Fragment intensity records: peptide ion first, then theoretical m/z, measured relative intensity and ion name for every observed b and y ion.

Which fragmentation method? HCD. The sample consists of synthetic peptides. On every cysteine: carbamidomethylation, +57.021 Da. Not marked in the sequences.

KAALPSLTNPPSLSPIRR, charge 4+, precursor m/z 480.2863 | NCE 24
175.12 2 y1
284.68 1 b6^2
341.22 1 b7^2
341.54 29 y9^3
379.56 3 y10^3
384.26 9 b4
391.74 6 b8^2
413.24 2 y11^3
414.76 1 y7^2
448.76 2 b9^2
463.28 26 y8^2
511.81 100 y9^2
568.35 17 b6
568.83 41 y10^2
619.35 24 y11^2
675.90 2 y12^2
681.43 18 b7
719.41 1 y13^2
782.48 5 b8
896.52 5 b9

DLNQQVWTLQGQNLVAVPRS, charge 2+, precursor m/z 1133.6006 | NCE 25
229.12 1 b2
343.16 3 b3
359.20 100 y3
458.27 25 y4
471.22 6 b4
529.31 35 y5
599.28 13 b5
628.38 12 y6
698.35 22 b6
741.46 3 y7
855.50 6 y8
884.43 8 b7
962.52 2 y17^2
983.56 4 y9
985.47 6 b8
1040.58 24 y10
1076.09 2 y19^2
1081.08 1 b19^2
1098.56 6 b9
1168.64 22 y11
1226.62 4 b10
1281.73 9 y12
1283.64 2 b11
1382.78 11 y13
1568.85 6 y14

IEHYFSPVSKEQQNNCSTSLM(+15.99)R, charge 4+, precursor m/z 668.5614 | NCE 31
175.12 31 y1
243.13 23 b2
380.19 56 b3
389.18 22 b6^2
435.24 29 y3
437.71 67 b7^2
522.27 92 y4
530.76 15 b9^2
543.26 31 b4
623.32 88 y5
654.63 18 b16^3
659.33 48 b11^2
690.32 40 b5
710.35 100 y6
723.36 28 b12^2
777.36 97 b6
787.39 35 b13^2
844.41 28 b14^2
849.88 14 y14^2
870.38 45 y7
874.41 29 b7
901.43 27 b15^2
973.48 22 b8